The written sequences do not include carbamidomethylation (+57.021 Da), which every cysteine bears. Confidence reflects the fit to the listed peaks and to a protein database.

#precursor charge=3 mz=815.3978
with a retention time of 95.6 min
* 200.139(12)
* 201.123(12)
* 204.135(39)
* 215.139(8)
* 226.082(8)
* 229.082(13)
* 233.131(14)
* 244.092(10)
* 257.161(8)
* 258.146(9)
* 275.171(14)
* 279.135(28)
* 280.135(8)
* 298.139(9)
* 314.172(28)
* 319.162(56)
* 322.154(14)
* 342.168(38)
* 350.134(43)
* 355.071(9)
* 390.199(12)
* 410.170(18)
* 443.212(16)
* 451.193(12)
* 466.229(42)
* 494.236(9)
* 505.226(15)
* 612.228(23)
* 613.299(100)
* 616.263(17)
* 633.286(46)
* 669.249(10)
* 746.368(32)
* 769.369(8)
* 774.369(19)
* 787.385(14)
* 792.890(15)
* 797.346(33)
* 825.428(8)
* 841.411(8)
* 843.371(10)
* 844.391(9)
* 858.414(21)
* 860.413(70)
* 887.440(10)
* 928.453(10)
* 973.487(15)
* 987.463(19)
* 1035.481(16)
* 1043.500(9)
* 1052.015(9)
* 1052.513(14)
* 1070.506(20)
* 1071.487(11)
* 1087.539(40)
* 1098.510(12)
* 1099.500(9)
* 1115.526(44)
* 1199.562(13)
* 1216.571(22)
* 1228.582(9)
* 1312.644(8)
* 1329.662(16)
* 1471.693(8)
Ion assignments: IT internal 215.14, EN-H2O internal 226.08, b_2+ 229.08, EN internal 244.09, y_2-H2O+ 257.16, y_2-NH3+ 258.15, y_2+ 275.17, a_3+ 314.17, b_3+ 342.17, y_3+ 390.20, b_4+ 443.21, b_9++ 494.24, y_4+ 505.23, y_5-NH3+ 616.26, y_5+ 633.29, y_6+ 746.37, b_7-H2O+ 769.37, b_7+ 787.39, b_14++ 792.89, b_15-NH3++ 841.41, b_8+ 858.41, y_7+ 860.41, y_8+ 973.49, b_9+ 987.46, y_18-NH3++ 1043.50, y_18++ 1052.02, y_18++ isotope 1052.51, y_9-NH3+ 1070.51, y_9+ 1087.54, b_10-NH3+ 1098.51, b_10+ 1115.53, y_10-NH3+ 1199.56, y_10+ 1216.57, y_11-NH3+ 1312.64, y_11+ 1329.66, b_13+ 1471.69
Rank 1: (+42.01)-ADITDKTAEQLENLNIQDDQK
Estimated confidence: high
Not ruled out: n/a
Modified residues: acetylation on the N-terminus; Precursor error: +0.1 ppm; Cleavages seen: 16 of 20; Source protein: Polyadenylate-binding protein, cytoplasmic and nuclear (PAB1, P04147); Order not fixed by the main ion series: A1-D2, D5-T7, Q20-K21

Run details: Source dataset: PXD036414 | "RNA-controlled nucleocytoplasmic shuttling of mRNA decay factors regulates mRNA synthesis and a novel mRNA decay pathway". Sample origin: Saccharomyces cerevisiae. Experimental condition: treatment: anti-FLAG pull-down (bait Xrn1-FLAG); extract: SDS-PAGE in-gel tryptic digest. Cleaved with trypsin. Mass spectrometer Q Exactive, fragmentation HCD.